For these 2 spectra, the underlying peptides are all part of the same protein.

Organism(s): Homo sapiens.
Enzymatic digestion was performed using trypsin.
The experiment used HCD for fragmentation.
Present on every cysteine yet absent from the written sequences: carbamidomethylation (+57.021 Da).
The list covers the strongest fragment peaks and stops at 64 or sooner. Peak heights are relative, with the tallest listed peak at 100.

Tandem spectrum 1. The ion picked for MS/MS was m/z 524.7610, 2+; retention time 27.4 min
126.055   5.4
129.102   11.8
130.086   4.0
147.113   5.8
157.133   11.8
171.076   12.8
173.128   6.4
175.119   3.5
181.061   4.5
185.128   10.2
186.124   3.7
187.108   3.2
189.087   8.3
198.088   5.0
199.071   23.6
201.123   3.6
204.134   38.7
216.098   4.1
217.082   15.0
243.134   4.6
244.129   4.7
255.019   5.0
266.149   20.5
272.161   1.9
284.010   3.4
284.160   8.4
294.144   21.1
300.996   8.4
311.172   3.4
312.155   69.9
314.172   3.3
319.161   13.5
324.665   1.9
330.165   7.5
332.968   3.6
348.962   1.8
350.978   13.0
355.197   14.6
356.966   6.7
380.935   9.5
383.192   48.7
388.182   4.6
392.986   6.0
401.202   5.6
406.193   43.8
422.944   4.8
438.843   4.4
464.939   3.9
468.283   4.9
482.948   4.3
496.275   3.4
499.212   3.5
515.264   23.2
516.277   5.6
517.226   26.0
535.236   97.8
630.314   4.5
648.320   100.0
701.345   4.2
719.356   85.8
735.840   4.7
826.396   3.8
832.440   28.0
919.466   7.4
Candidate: Q(+0.98)SLAIESDGK (secure)
Annotation:
126.055   5.4 "unassigned"
129.102   11.8 "y_1-H2O"
130.086   4.0 "y_1-NH3"
147.113   5.8 "y_1"
157.133   11.8 "internal LA-CO"
171.076   12.8 "unassigned"
173.128   6.4 "internal SL-CO"
175.119   3.5 "unassigned"
181.061   4.5 "unassigned"
185.128   10.2 "internal LA"
186.124   3.7 "y_2-H2O"
187.108   3.2 "y_2-NH3"
189.087   8.3 "a_2"
198.088   5.0 "unassigned"
199.071   23.6 "b_2-H2O"
201.123   3.6 "internal SL"
204.134   38.7 "y_2"
216.098   4.1 "unassigned"
217.082   15.0 "b_2"
243.134   4.6 "internal IE"
244.129   4.7 "unassigned"
255.019   5.0 "unassigned"
266.149   20.5 "unassigned"
272.161   1.9 "internal SLA"
284.010   3.4 "unassigned"
284.160   8.4 "unassigned"
294.144   21.1 "unassigned"
300.996   8.4 "unassigned"
311.172   3.4 "unassigned"
312.155   69.9 "b_3-H2O"
314.172   3.3 "internal AIE"
319.161   13.5 "y_3"
324.665   1.9 "y_6^2+"
330.165   7.5 "b_3"
332.968   3.6 "unassigned"
348.962   1.8 "unassigned"
350.978   13.0 "unassigned"
355.197   14.6 "unassigned"
356.966   6.7 "unassigned"
380.935   9.5 "unassigned"
383.192   48.7 "b_4-H2O"
388.182   4.6 "y_4-H2O"
392.986   6.0 "unassigned"
401.202   5.6 "b_4"
406.193   43.8 "y_4"
422.944   4.8 "unassigned"
438.843   4.4 "unassigned"
464.939   3.9 "unassigned"
468.283   4.9 "unassigned"
482.948   4.3 "unassigned"
496.275   3.4 "b_5-H2O"
499.212   3.5 "unassigned"
515.264   23.2 "unassigned"
516.277   5.6 "unassigned"
517.226   26.0 "y_5-H2O"
535.236   97.8 "y_5"
630.314   4.5 "y_6-H2O"
648.320   100.0 "y_6"
701.345   4.2 "y_7-H2O"
719.356   85.8 "y_7"
735.840   4.7 "unassigned"
826.396   3.8 "unassigned"
832.440   28.0 "y_8"
919.466   7.4 "y_9"

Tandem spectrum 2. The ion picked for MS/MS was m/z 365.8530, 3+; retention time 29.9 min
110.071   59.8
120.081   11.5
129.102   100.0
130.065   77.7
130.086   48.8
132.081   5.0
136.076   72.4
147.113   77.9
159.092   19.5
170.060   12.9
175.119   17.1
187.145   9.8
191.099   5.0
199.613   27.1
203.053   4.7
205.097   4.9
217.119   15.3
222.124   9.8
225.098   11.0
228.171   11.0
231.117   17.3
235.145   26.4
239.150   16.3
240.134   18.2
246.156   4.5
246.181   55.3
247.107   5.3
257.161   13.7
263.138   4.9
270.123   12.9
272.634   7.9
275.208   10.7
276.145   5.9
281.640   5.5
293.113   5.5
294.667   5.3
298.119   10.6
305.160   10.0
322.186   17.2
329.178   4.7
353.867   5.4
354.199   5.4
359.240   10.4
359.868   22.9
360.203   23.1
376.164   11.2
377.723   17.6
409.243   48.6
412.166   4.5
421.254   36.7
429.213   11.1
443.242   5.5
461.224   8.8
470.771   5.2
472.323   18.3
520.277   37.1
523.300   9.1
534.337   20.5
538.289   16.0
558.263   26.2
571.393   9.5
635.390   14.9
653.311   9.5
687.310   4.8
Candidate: KQWDQ(+0.98)YVK (secure)
Annotation:
110.071   59.8 "unassigned"
120.081   11.5 "b_2-H2O^2+"
129.102   100.0 "y_1-H2O"
130.065   77.7 "unassigned"
130.086   48.8 "y_1-NH3"
132.081   5.0 "unassigned"
136.076   72.4 "imm. Y"
147.113   77.9 "y_1"
159.092   19.5 "imm. W"
170.060   12.9 "unassigned"
175.119   17.1 "unassigned"
187.145   9.8 "unassigned"
191.099   5.0 "unassigned"
199.613   27.1 "unassigned"
203.053   4.7 "unassigned"
205.097   4.9 "unassigned"
217.119   15.3 "unassigned"
222.124   9.8 "b_3^2+"
225.098   11.0 "unassigned"
228.171   11.0 "y_2-H2O"
231.117   17.3 "unassigned"
235.145   26.4 "unassigned"
239.150   16.3 "b_2-H2O"
240.134   18.2 "b_2-NH3"
246.156   4.5 "unassigned"
246.181   55.3 "y_2"
247.107   5.3 "unassigned"
257.161   13.7 "b_2"
263.138   4.9 "unassigned"
270.123   12.9 "unassigned"
272.634   7.9 "unassigned"
275.208   10.7 "unassigned"
276.145   5.9 "unassigned"
281.640   5.5 "unassigned"
293.113   5.5 "unassigned"
294.667   5.3 "unassigned"
298.119   10.6 "unassigned"
305.160   10.0 "unassigned"
322.186   17.2 "unassigned"
329.178   4.7 "unassigned"
353.867   5.4 "unassigned"
354.199   5.4 "unassigned"
359.240   10.4 "unassigned"
359.868   22.9 "unassigned"
360.203   23.1 "unassigned"
376.164   11.2 "unassigned"
377.723   17.6 "unassigned"
409.243   48.6 "y_3"
412.166   4.5 "unassigned"
421.254   36.7 "unassigned"
429.213   11.1 "unassigned"
443.242   5.5 "b_3"
461.224   8.8 "unassigned"
470.771   5.2 "unassigned"
472.323   18.3 "unassigned"
520.277   37.1 "y_4-H2O"
523.300   9.1 "unassigned"
534.337   20.5 "unassigned"
538.289   16.0 "y_4"
558.263   26.2 "b_4"
571.393   9.5 "unassigned"
635.390   14.9 "unassigned"
653.311   9.5 "y_5"
687.310   4.8 "b_5"

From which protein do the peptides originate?
Phosphatidylcholine transfer protein (PCTP, Q9UKL6).

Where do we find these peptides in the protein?
KQWDQYVK (79-86), QSLAIESDGK (157-166).

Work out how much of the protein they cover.
The covered part amounts to 18 of 214 residues (8%).